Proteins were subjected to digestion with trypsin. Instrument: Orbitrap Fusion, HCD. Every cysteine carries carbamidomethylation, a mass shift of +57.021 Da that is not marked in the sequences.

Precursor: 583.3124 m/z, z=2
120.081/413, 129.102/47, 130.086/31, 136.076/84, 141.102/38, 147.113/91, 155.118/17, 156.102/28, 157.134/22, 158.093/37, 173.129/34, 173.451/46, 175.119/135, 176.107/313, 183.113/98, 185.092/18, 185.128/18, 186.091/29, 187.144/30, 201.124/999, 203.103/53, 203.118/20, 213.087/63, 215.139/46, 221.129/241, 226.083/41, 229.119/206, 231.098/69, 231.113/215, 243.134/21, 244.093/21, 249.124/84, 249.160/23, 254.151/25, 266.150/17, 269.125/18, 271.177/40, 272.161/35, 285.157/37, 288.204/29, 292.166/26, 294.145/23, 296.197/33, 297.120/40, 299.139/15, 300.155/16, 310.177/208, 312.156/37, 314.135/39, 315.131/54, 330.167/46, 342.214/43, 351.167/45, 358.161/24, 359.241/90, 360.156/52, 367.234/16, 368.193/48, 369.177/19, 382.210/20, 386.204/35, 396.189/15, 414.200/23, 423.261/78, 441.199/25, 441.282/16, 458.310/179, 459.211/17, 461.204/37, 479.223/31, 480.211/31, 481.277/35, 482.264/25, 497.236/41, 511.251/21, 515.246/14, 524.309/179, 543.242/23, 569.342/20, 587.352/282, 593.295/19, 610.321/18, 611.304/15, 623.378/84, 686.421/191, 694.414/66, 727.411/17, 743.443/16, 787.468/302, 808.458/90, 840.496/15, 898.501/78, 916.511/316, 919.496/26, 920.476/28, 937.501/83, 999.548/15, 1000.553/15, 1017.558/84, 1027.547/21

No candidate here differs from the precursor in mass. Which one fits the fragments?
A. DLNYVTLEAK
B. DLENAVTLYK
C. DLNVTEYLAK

B
b and y ions matched: 3 for A, 11 for B and 3 for C.

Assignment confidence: 0.90
Peaks accounted for: 129.10 -> y1-H2O, 130.09 -> y1-NH3, 136.08 -> Imm-Y, 147.11 -> y1, 201.12 -> a2, 229.12 -> b2, 254.15 -> AVT-H2O internal, 272.16 -> AVT internal, 285.16 -> NAV internal, 292.17 -> y2-H2O, 297.12 -> ENA-H2O internal, 310.18 -> y2, 315.13 -> ENA internal, 330.17 -> a3, 358.16 -> b3, 386.20 -> NAVT internal, 414.20 -> ENAV internal, 423.26 -> y3, 515.25 -> a5, 524.31 -> y4, 543.24 -> b5, 623.38 -> y5, 694.41 -> y6, 808.46 -> y7, 919.50 -> y8-H2O, 920.48 -> y8-NH3, 937.50 -> y8